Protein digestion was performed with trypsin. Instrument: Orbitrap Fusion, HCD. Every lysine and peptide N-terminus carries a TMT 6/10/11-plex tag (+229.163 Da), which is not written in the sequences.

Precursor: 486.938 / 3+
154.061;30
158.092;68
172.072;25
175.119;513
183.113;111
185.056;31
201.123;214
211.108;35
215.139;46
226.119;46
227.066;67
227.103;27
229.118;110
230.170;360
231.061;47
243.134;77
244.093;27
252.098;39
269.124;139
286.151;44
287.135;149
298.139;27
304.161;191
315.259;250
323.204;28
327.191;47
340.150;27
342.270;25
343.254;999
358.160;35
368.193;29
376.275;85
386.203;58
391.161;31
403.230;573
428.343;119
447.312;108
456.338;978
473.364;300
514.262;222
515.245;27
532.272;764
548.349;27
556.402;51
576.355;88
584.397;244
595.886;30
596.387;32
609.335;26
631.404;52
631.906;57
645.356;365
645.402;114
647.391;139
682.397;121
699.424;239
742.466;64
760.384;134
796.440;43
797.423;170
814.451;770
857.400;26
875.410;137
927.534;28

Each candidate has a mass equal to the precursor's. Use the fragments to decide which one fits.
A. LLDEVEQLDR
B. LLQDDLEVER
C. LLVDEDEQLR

B - LLQDDLEVER. Ion matches (b and y): 4 for A, 13 for B and 3 for C.

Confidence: 0.99
Peak labels:
m/z 175.119: y1
m/z 304.161: y2
m/z 403.230: y3
m/z 532.272: y4
m/z 645.356: y5
m/z 760.384: y6
m/z 875.410: y7
m/z 343.254: b1
m/z 456.338: b2
m/z 584.397: b3
m/z 699.424: b4
m/z 814.451: b5
m/z 927.534: b6
m/z 158.092: y1-NH3
m/z 286.151: y2-H2O
m/z 287.135: y2-NH3
m/z 386.203: y3-NH3
m/z 514.262: y4-H2O
m/z 515.245: y4-NH3
m/z 857.400: y7-H2O
m/z 682.397: b4-NH3
m/z 796.440: b5-H2O
m/z 797.423: b5-NH3
m/z 315.259: a1
m/z 428.343: a2
m/z 556.402: a3
m/z 201.123: DL-CO internal
m/z 215.139: LE-CO internal
m/z 229.118: DL internal
m/z 231.061: DD internal
m/z 243.134: LE internal
m/z 244.093: QD internal
m/z 340.150: DLE-H2O internal
m/z 358.160: DLE internal
m/z 230.170: intact tag